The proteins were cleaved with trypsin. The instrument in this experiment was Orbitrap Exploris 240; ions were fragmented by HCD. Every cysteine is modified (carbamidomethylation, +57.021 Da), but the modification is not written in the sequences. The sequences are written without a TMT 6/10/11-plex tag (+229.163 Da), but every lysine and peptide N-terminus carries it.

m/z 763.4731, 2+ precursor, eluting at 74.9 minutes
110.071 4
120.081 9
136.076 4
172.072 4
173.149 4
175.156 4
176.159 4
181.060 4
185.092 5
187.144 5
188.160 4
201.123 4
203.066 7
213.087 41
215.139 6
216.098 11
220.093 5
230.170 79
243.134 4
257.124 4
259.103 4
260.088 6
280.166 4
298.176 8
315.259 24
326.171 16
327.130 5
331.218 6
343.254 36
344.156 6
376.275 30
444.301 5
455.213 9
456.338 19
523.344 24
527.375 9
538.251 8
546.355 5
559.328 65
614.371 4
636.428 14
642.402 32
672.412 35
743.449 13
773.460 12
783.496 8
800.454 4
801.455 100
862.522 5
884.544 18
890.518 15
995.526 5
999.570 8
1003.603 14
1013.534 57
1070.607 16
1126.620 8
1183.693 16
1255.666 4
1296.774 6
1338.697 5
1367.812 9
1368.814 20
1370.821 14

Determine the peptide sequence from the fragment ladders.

With a charge of 2+, the precursor at m/z 763.4731 amounts to 1524.932 Da as a neutral molecule.

y ladder from the C-terminus, baseline water + proton = 19.018:
y1 376.275: +357.257 = K(+229.16)
y2 523.344: +147.069 = F
y3 636.428: +113.084 = L/I
y4 783.496: +147.068 = F
y5 884.544: +101.048 = T
y6 999.570: +115.026 = D
y7 1070.607: +71.037 = A
y8 1183.693: +113.086 = L/I
Delta mass, final y ion to intact peptide (MH+): 342.25 = L/I with the terminal +229.16

b series, N-terminal end first, starting from the mass of a proton (1.007):
b1 343.254: +342.247 = L/I with the terminal +229.16
b2 456.338: +113.084 = L/I
b3 527.375: +71.037 = A
b4 642.402: +115.027 = D
b5 743.449: +101.047 = T
b6 890.518: +147.069 = F
b7 1003.603: +113.085 = L/I
Step from the final b ion to the whole peptide (MH+ - H2O): 504.33 = a gap, perhaps F + K(+229.16)

The matching peptide is IIADTFLFK; 1524.932 Da is its calculated mass. The masses do not tell L from I, so that choice is not read from the ladders.

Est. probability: 99%
What each peak is:
imm(F) 120.081
tag ion 230.170
a1 315.259
b1 343.254
y1 376.275
b2 456.338
y2 523.344
b3 527.375
y3 636.428
b4 642.402
b5 743.449
y4 783.496
a6 862.522
y5 884.544
b6 890.518
y6 999.570
b7 1003.603
y7 1070.607
y8 1183.693
Looks chimeric with: TIDIEPDIETLLSQQSGNS (3+, m/z 763.73): y2 220.093, b2 444.301, b3 559.328, b4 672.412, b5 801.455, b7 1013.534, b8 1126.620, b9 1255.666